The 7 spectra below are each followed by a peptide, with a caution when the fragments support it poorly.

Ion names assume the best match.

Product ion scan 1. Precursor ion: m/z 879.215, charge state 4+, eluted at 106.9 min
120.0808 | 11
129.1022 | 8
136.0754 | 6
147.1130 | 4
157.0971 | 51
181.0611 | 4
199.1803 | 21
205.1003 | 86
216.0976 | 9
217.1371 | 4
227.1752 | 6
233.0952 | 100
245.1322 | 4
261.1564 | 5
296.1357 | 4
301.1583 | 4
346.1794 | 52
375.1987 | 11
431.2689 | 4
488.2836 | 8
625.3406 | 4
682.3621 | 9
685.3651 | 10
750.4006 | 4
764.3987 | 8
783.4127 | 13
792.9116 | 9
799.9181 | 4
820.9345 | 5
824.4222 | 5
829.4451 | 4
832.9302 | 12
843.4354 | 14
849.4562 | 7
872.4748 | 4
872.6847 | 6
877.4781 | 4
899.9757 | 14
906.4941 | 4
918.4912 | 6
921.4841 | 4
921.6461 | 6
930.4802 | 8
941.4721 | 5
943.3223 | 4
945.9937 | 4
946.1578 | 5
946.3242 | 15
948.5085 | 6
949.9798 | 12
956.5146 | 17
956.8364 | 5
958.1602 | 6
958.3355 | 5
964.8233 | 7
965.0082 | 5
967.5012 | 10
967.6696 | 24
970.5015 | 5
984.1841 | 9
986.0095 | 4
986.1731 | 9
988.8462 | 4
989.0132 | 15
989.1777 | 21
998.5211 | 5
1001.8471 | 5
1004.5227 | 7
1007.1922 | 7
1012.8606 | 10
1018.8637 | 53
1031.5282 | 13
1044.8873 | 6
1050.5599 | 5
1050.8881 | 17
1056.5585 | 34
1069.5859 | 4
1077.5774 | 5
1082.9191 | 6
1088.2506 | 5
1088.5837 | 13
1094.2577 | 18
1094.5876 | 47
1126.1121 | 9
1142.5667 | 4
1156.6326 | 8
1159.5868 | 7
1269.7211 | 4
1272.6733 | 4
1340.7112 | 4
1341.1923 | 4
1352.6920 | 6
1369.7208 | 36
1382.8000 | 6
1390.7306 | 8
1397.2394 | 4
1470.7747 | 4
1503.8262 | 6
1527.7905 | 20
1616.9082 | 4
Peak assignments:
147.1130 → y1
261.1564 → y2
375.1987 → y3
488.2836 → y4
625.3406 → y5
682.3621 → y6
783.4127 → y7
930.4802 → y8
1031.5282 → y9
1159.5868 → y10
1272.6733 → y11
1369.7208 → y12
685.3651 → y12^2
1470.7747 → y13
1527.7905 → y14
764.3987 → y14^2
832.9302 → y15^2
949.9798 → y17^2
1018.8637 → y28^3
1056.5585 → y29^3
1094.2577 → y30^3
233.0952 → b2
346.1794 → b3
129.1022 → y1-18
1142.5667 → y10-17
1352.6920 → y12-17
824.4222 → y15-17^2
941.4721 → y17-17^2
205.1003 → a2
199.1803 → internal LI-28
216.0976 → internal TN
217.1371 → internal ML-28
227.1752 → internal LI
245.1322 → internal ML
296.1357 → internal HGT
120.0808 → immonium F
136.0754 → immonium Y
1094.5876 → y30^3 iso1
Potential peptides:
1) TMLISTNGSIIRLVDAYHGTPLQTFTGHLNNK picked at isotope +1, very likely, 90%
2) TMLISTN[Deamidated]GSIIRLVDAYHGTPLQTFTGHLNNK, long shot, 10%
Molecular formula: C155H250N44O47S
Calculated mass: 3511.8246 Da
Backbone bonds with an ion: 19 of 31
Measured neutral mass: 3512.831 Da (M+1 peak)

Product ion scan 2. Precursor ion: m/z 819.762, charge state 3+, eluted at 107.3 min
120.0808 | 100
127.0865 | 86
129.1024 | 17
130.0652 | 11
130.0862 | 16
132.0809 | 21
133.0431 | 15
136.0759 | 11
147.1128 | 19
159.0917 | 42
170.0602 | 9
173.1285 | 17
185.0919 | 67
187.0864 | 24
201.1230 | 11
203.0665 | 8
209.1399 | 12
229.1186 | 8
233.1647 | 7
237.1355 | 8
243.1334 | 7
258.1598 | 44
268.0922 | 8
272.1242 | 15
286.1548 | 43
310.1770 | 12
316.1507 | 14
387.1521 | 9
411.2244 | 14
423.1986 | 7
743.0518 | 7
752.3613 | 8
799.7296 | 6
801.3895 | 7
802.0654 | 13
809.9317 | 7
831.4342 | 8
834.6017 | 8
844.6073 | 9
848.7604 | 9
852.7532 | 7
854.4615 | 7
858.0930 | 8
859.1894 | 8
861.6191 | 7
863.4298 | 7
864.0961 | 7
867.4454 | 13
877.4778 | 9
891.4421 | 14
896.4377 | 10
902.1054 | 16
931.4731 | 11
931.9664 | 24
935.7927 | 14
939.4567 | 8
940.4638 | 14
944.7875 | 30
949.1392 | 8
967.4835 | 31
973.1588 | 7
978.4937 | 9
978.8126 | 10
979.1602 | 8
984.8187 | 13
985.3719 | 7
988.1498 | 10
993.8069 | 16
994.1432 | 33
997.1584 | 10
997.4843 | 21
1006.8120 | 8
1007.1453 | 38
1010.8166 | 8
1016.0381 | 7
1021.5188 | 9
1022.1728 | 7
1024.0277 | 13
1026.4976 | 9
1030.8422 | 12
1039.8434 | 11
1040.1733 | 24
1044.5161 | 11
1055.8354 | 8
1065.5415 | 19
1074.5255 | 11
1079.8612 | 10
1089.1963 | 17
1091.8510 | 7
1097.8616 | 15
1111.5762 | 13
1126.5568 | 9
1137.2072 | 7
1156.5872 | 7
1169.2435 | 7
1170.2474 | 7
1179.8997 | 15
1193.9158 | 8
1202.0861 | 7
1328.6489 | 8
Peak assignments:
147.1128 → y1
310.1770 → y2
411.2244 → y3
237.1355 → b2
423.1986 → b3
752.3613 → b6
809.9317 → b14^2
867.4454 → b15^2
931.9664 → b16^2
967.4835 → b17^2
1024.0277 → b18^2
129.1024 → y1-18
130.0862 → y1-17
1065.5415 → b19-18^2
209.1399 → a2
136.0759 → immonium Y
Potential peptides:
1) HVE[Carbamidomethyl]TLDDGQLRALLDEAITYK, long shot, 20%
2) [Carbamidomethyl]-HVETLDDGQLRALLDEAITYK, long shot, 15%
Measured neutral mass: 2456.264 Da

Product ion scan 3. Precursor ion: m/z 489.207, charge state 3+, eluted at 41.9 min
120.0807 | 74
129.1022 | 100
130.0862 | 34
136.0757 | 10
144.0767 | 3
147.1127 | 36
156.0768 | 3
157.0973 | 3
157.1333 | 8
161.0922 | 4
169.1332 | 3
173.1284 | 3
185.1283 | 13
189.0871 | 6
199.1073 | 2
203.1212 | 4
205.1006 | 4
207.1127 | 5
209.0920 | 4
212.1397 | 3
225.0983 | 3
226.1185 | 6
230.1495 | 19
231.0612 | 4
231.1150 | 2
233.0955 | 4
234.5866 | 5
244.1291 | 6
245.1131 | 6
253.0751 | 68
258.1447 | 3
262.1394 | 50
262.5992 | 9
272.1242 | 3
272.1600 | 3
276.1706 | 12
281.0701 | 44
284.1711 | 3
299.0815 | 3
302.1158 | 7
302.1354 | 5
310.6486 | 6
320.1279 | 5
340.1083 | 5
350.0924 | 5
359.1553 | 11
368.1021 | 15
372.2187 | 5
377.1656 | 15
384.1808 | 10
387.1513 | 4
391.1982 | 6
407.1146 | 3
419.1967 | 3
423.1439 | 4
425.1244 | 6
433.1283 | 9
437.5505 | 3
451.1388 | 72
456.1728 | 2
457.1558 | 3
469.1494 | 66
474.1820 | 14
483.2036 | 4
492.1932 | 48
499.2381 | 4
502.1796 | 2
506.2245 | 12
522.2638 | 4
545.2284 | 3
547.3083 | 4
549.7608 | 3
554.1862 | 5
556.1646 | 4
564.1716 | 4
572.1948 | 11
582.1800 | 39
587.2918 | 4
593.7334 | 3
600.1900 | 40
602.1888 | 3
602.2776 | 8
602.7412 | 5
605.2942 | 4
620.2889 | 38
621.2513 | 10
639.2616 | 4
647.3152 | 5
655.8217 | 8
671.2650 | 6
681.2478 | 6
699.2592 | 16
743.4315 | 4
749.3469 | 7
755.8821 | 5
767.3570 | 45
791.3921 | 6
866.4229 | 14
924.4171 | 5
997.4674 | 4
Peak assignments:
147.1127 → y1
262.1394 → y2
377.1656 → y3
189.0871 → y3^2
492.1932 → y4
620.2889 → y5
310.6486 → y5^2
767.3570 → y6
384.1808 → y6^2
866.4229 → y7
997.4674 → y8
499.2381 → y8^2
549.7608 → y9^2
281.0701 → b2
368.1021 → b3
469.1494 → b4
600.1900 → b5
699.2592 → b6
545.2284 → b9^2
602.7412 → b10^2
129.1022 → y1-18
130.0862 → y1-17
244.1291 → y2-18
245.1131 → y2-17
359.1553 → y3-18
474.1820 → y4-18
602.2776 → y5-18
302.1354 → y5-17^2
749.3469 → y6-18
350.0924 → b3-18
451.1388 → b4-18
582.1800 → b5-18
681.2478 → b6-18
593.7334 → b10-18^2
253.0751 → a2
340.1083 → a3
572.1948 → a5
671.2650 → a6
483.2036 → p-18^3
203.1212 → internal MV-28
205.1006 → internal TM-28
225.0983 → internal HS
231.0612 → internal DD
231.1150 → internal MV
233.0955 → internal TM
276.1706 → internal FK
302.1158 → internal STM-18
320.1279 → internal STM
391.1982 → internal FKD
419.1967 → internal STMV
506.2245 → internal FKDD
120.0807 → immonium F
Potential peptides:
1) C[Pyro-carbamidomethyl]HSTMVFKDDDK, likely, 75%
Measured neutral mass: 1464.599 Da

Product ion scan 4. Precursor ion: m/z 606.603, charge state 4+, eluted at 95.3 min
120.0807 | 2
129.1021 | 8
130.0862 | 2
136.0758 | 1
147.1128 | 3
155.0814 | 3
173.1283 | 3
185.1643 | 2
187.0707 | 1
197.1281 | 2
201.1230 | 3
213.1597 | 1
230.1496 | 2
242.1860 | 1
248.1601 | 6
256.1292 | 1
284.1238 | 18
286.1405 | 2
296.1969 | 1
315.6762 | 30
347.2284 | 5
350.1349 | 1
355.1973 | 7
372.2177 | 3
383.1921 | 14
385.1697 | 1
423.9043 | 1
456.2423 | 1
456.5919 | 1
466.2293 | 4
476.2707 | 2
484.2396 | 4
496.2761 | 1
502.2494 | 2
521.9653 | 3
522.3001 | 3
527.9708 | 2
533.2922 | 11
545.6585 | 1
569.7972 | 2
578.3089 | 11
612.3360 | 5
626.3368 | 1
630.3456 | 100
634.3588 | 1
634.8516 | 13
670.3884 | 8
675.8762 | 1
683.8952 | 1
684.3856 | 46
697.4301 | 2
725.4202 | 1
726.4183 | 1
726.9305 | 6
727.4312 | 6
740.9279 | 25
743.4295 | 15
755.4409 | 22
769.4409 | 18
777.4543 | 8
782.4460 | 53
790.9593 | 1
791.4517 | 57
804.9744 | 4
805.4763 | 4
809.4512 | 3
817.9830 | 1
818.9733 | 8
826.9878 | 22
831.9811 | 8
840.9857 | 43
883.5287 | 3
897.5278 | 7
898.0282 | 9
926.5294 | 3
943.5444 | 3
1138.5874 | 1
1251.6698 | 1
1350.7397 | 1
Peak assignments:
147.1128 → y1
248.1601 → y2
347.2284 → y3
476.2707 → y4
533.2922 → y5
630.3456 → y6
315.6762 → y6^2
743.4295 → y7
372.2177 → y7^2
943.5444 → y9
213.1597 → b2
755.4409 → b6
578.3089 → b9^2
634.8516 → b10^2
684.3856 → b11^2
456.5919 → b11^3
740.9279 → b12^2
791.4517 → b13^2
527.9708 → b13^3
840.9857 → b14^2
897.5278 → b15^2
129.1021 → y1-18
130.0862 → y1-17
230.1496 → y2-18
612.3360 → y6-18
725.4202 → y7-18
683.8952 → y13-17^2
1138.5874 → b9-17
569.7972 → b9-17^2
1251.6698 → b10-17
626.3368 → b10-17^2
1350.7397 → b11-17
675.8762 → b11-17^2
782.4460 → b13-18^2
831.9811 → b14-18^2
185.1643 → a2
155.0814 → internal PG
173.1283 → internal TV-28
187.0707 → internal GE
201.1230 → internal TV
284.1238 → internal PGE
286.1405 → internal LD[Carbamidomethyl]
383.1921 → internal PGEV
484.2396 → internal PGEVT
898.0282 → b15^2 iso1
Potential peptides:
1) VIRTLD[Carbamidomethyl]ERDIVITVLPGEVTK, long shot, 30%
2) [Carbamidomethyl]-VIRTLDERDIVITVLPGEVTK, long shot, 5%
Measured neutral mass: 2422.383 Da

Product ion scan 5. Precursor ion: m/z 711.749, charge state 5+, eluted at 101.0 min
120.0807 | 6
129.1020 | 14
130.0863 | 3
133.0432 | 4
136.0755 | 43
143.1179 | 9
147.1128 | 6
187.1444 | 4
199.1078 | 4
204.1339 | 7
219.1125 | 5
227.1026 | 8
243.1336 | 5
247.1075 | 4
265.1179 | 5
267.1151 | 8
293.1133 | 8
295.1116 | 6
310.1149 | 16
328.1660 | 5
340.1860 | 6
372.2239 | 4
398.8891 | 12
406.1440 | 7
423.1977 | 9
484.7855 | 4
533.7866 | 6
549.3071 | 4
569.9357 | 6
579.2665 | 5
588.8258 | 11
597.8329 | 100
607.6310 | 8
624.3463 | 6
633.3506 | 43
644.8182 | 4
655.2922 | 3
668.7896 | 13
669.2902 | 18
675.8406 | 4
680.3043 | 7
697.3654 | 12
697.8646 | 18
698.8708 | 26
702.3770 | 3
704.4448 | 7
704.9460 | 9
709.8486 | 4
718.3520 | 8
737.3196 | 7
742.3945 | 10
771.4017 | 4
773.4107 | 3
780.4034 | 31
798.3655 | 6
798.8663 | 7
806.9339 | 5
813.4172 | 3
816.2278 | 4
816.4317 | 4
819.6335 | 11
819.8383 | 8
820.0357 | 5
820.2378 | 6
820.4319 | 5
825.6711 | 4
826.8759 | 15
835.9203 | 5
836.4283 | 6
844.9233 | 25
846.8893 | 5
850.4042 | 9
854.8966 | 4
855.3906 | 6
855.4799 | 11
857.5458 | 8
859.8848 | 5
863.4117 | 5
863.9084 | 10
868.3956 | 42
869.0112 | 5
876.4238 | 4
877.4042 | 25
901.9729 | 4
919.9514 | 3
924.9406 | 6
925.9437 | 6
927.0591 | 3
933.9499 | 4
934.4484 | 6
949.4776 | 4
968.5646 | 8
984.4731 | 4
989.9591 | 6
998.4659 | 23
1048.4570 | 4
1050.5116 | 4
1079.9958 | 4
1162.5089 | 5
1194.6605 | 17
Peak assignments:
147.1128 → y1
204.1339 → y2
742.3945 → y7
855.4799 → y8
968.5646 → y9
484.7855 → y9^2
549.3071 → y10^2
1194.6605 → y11
597.8329 → y11^2
398.8891 → y11^3
633.3506 → y12^2
698.8708 → y13^2
780.4034 → y14^2
844.9233 → y15^2
310.1149 → b2
423.1977 → b3
680.3043 → b5
737.3196 → b6
850.4042 → b7
949.4776 → b8
1050.5116 → b9
644.8182 → b11^2
718.3520 → b12^2
798.3655 → b13^2
826.8759 → b14^2
877.4042 → b15^2
933.9499 → b16^2
998.4659 → b17^2
1079.9958 → b18^2
820.0357 → b21^3
129.1020 → y1-18
130.0863 → y1-17
588.8258 → y11-18^2
624.3463 → y12-18^2
771.4017 → y14-18^2
835.9203 → y15-18^2
868.3956 → b15-18^2
924.9406 → b16-18^2
989.9591 → b17-17^2
199.1078 → internal PE-28
227.1026 → internal PE
243.1336 → internal IE
265.1179 → internal EY-28
267.1151 → internal YM-28
293.1133 → internal EY
295.1116 → internal YM
340.1860 → internal PEI
120.0807 → immonium F
133.0432 → immonium C(cam)
136.0755 → immonium Y
798.8663 → b13^2 iso1
836.4283 → y15-18^2 iso1
934.4484 → b16^2 iso1
Potential peptides:
1) [Carbamyl]-EHIQEGIVTHTFC[Carbamidomethyl]GTIEYMAPEILTRSGHGK, likely, 65%
Measured neutral mass: 3553.709 Da

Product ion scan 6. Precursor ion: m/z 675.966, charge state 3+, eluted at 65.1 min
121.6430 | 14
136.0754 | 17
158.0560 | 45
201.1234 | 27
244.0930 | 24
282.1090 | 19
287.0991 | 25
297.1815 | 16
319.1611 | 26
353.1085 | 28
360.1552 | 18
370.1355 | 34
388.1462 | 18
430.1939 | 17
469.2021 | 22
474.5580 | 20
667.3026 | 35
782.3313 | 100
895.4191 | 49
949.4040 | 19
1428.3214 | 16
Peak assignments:
319.1611 → y3
667.3026 → y6
782.3313 → y7
895.4191 → y8
158.0560 → b1
287.0991 → b2
388.1462 → b3
430.1939 → y4-17
370.1355 → b3-18
469.2021 → b4-18
360.1552 → a3
201.1234 → internal TV
136.0754 → immonium Y
Potential peptides:
1) [Carbamyl]-NETVIDC[Carbamidomethyl]QQIDGYQGDK, toss-up, 40%
Measured neutral mass: 2024.876 Da

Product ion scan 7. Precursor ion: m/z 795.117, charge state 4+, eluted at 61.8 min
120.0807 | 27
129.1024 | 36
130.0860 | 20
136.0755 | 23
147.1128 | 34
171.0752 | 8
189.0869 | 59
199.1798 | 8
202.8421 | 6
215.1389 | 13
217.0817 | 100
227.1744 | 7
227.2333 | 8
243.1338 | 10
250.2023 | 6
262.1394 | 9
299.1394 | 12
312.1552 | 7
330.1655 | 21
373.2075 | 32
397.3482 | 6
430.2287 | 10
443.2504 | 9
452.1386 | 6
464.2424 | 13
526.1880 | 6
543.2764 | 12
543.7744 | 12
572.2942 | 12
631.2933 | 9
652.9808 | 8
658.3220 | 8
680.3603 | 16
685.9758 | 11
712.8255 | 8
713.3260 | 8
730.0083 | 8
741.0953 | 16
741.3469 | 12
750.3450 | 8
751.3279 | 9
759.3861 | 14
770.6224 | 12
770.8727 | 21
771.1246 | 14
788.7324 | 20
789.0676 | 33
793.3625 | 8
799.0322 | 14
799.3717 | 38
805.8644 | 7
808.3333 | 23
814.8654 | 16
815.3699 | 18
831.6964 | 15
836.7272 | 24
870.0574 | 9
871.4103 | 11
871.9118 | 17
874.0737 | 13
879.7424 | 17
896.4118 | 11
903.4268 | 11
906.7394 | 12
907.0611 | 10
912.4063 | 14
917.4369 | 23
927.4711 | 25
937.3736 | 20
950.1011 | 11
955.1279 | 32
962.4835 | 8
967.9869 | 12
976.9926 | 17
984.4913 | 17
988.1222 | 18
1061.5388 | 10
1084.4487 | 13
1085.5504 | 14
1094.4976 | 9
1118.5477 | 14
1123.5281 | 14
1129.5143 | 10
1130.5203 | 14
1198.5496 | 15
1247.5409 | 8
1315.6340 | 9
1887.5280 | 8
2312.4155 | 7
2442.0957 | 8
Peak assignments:
147.1128 → y1
373.2075 → y3
631.2933 → y5
759.3861 → y6
927.4711 → y8
464.2424 → y8^2
984.4913 → y9
1085.5504 → y10
543.2764 → y10^2
1315.6340 → y12
658.3220 → y12^2
831.6964 → y22^3
912.4063 → y24^3
950.1011 → y25^3
712.8255 → y25^4
741.0953 → y26^4
217.0817 → b2
330.1655 → b3
443.2504 → b4
572.2942 → b5
1123.5281 → b10
129.1024 → y1-18
130.0860 → y1-17
750.3450 → y14-98^2
814.8654 → y15-98^2
871.4103 → y16-98^2
1129.5143 → y21-98^2
312.1552 → b3-18
189.0869 → a2
770.6224 → p-98^4
543.7744 → y10^2 iso1
741.3469 → y26^4 iso1
770.8727 → p-98^4 iso1
771.1246 → p-98^4 iso2
815.3699 → y15-98^2 iso1
871.9118 → y16-98^2 iso1
Potential peptides:
1) SEILELHADDSKIES[Phospho]DTETGPAKEEPEK, very likely, 95%
Molecular formula: C130H210N33O57P
Calculated mass: 3176.4286 Da
Backbone bonds with an ion: 14 of 27
Measured neutral mass: 3176.439 Da

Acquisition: Taxon: Trichoplusia ni. Sample conditions: strain: High Five cells; material: purified recombinant human UBR4/KCMF1/CALM1 complex with copurified insect proteins; extract: HisTrap affinity and size-exclusion purification. Protease used: trypsin. The mass spectrometer used was Orbitrap Exploris 480, with HCD as the fragmentation method.